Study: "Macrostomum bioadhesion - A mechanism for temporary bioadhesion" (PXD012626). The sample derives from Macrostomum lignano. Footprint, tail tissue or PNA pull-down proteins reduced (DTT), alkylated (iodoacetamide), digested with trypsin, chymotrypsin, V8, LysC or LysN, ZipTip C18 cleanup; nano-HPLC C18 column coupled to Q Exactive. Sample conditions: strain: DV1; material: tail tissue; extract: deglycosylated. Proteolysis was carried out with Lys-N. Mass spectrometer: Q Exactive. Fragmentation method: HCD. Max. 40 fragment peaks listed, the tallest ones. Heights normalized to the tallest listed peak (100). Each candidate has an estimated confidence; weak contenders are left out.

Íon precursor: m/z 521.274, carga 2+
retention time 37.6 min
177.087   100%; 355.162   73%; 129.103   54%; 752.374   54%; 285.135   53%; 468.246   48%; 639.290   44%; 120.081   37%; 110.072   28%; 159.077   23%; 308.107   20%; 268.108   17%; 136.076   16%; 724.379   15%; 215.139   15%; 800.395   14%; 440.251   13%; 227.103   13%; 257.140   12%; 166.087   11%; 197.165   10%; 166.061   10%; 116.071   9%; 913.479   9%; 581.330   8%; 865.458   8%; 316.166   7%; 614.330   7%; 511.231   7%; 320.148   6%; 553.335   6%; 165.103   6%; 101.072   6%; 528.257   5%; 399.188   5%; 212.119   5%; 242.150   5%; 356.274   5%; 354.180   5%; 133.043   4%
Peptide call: FHPEQLITG
How sure: secure, 99%
Close rivals: none
Modifications: none
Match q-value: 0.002
Observed mass: 1040.533 Da
Specificity: one end was not made by the enzyme
Order not fixed by the main ion series: F1-H2, P3-E4, T8-G9
Fragment annotation: 101.072 is Imm-Q; 110.072 is Imm-H; 120.081 is Imm-F; 159.077 is y2-H2O; 177.087 is y2; 215.139 is int(IT); 227.103 is int(PE); 242.150 is int(QL); 257.140 is a2; 285.135 is b2; 320.148 is b5++; 355.162 is int(PEQ); 468.246 is int(PEQL); 511.231 is b4; 581.330 is int(PEQLI); 639.290 is b5; 724.379 is a6; 752.374 is b6; 865.458 is b7